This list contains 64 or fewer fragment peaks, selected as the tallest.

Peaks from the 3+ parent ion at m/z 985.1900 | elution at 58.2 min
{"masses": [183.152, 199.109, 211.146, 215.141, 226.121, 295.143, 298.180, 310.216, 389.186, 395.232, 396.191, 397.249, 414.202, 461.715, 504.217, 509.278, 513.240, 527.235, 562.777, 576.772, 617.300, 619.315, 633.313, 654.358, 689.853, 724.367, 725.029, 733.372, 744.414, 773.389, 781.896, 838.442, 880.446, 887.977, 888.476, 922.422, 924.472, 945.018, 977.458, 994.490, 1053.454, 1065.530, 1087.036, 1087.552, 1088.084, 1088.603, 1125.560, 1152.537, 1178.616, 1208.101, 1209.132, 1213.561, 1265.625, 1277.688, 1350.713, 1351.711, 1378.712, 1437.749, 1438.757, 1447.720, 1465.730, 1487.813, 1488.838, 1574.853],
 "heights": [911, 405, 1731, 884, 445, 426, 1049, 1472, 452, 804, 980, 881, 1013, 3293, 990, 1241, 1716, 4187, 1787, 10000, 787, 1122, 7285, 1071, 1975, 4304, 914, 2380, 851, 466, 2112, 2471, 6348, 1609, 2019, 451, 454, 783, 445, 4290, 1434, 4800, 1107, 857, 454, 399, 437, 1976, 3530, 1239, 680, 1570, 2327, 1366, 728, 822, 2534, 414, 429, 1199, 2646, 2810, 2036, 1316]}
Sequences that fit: {"AERPGHFAGMVLISPLVLANPESATTFK": "fairly confident"}
Mods: none | Error: -1.7 ppm | Matched intensity: 27% | From protein: Monoglyceride lipase (MGLL, Q99685) | Protein positions: 133-160 | Residues the ladder does not order: A1-I13, P15-L16, P21-E22, S23-T25, T26-K28
Identified fragments: 395.232 y3; 654.358 y6; 880.446 y8; 994.490 y9; 1065.530 y10; 1178.616 y11; 1277.688 y12; 1487.813 y14; 744.414 y14 2+; 1574.853 y15; 977.458 y9-NH3; 298.180 int. ISP; 310.216 int. PLV; 397.249 int. SPLV

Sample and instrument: The sample material stems from Homo sapiens. Fragmented by HCD.